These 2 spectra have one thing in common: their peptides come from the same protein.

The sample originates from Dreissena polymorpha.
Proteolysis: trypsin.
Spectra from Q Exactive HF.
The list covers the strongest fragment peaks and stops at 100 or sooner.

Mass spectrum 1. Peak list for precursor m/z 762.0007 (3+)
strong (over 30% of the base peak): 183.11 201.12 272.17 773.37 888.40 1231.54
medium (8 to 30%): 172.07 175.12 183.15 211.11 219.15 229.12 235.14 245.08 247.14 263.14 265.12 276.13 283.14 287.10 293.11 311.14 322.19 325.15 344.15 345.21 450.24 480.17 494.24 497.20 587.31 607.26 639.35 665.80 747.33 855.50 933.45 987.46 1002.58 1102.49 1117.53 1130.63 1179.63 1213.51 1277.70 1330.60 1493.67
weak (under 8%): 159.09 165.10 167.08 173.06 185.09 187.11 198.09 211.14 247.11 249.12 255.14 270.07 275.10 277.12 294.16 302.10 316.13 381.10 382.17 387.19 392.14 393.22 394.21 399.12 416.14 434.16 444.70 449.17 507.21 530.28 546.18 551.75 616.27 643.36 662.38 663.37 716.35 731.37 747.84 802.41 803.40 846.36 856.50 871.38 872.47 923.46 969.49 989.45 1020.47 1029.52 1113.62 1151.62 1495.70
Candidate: EVNGDEFYVEDVDGEHGAFR
Estimated confidence: 99%
Ions assigned: 201.12 [a2], 773.37 [y7], 888.40 [y8], 1231.54 [y11], 1102.49 [y10], 1330.60 [y12], 587.31 [y5], 987.46 [y9], 450.24 [y4], 175.12 [y1], 235.14 [internal YV-CO], 283.14 [internal FY-CO], 325.15 [b3-H2O], 287.10 [internal NGD], 245.08 [internal DE], 229.12 [b2], 211.11 [b2-H2O], 172.07 [internal NG], 1493.67 [y13], 311.14 [internal FY], 665.80 [y12(2+)], 322.19 [y2], 497.20 [b5-H2O], 263.14 [internal YV], 276.13 [internal GAF], 494.24 [y9(2+)], 344.15 [internal VED], 607.26 [y11-H2O(2+)], 1213.51 [y11-H2O], 616.27 [y11(2+)], 387.19 [y7(2+)], 277.12 [internal EF], 302.10 [internal GDE], 416.14 [internal NGDE], 444.70 [y8(2+)], 551.75 [y10(2+)], 294.16 [y5(2+)], 382.17 [b4-H2O], 392.14 [internal DEF], 249.12 [internal EF-CO], 716.35 [y6], 173.06 [internal GD], 507.21 [internal YVED], 393.22 [y3], 449.17 [internal GDEF], 871.38 [y8-NH3]

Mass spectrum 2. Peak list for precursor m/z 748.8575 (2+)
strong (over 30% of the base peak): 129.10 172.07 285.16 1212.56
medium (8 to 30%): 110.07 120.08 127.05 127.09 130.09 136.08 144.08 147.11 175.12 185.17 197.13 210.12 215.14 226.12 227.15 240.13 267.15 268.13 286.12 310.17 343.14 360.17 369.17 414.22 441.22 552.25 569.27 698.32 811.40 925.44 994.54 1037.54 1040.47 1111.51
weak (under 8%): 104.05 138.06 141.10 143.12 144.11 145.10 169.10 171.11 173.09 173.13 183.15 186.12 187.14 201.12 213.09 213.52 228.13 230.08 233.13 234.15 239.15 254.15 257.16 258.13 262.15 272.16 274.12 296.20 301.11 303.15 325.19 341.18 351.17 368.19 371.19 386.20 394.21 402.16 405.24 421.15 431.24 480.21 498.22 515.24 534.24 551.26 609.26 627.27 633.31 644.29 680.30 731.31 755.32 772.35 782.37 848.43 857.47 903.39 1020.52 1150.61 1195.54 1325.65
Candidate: NGITADNLEQMYK
Estimated confidence: 99%
Ions assigned: 172.07 [b2], 285.16 [b3], 1212.56 [y10], 129.10 [y1-H2O], 144.08 [a2], 1040.47 [y8], 1111.51 [y9], 147.11 [y1], 310.17 [y2], 136.08 [imm(Y)], 569.27 [y4], 268.13 [b3-NH3], 698.32 [y5], 925.44 [y7], 441.22 [y3], 130.09 [y1-NH3], 811.40 [y6], 552.25 [y4-NH3], 369.17 [b4-NH3], 197.13 [internal IT-H2O], 267.15 [b3-H2O], 215.14 [internal IT], 257.16 [a3], 368.19 [b4-H2O], 386.20 [b4], 145.10 [internal TA-CO], 143.12 [internal GI-CO], 173.09 [internal TA], 187.14 [internal IT-CO], 1195.54 [y10-NH3], 551.26 [y4-H2O], 104.05 [imm(M)], 301.11 [internal ADN], 371.19 [internal LEQ], 254.15 [internal GIT-H2O], 782.37 [b8-NH3], 680.30 [y5-H2O], 228.13 [internal NL], 402.16 [internal TADN], 272.16 [internal GIT], 171.11 [internal GI], 230.08 [internal DN], 1325.65 [y11]

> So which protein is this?
Large ribosomal subunit protein uL18 (DPMN_151457, A0A9D4J6Z2).

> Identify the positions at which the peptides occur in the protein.
EVNGDEFYVEDVDGEHGAFR (124-143), NGITADNLEQMYK (229-241).

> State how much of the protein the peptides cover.
That is 33 of 299 residues, so 11%.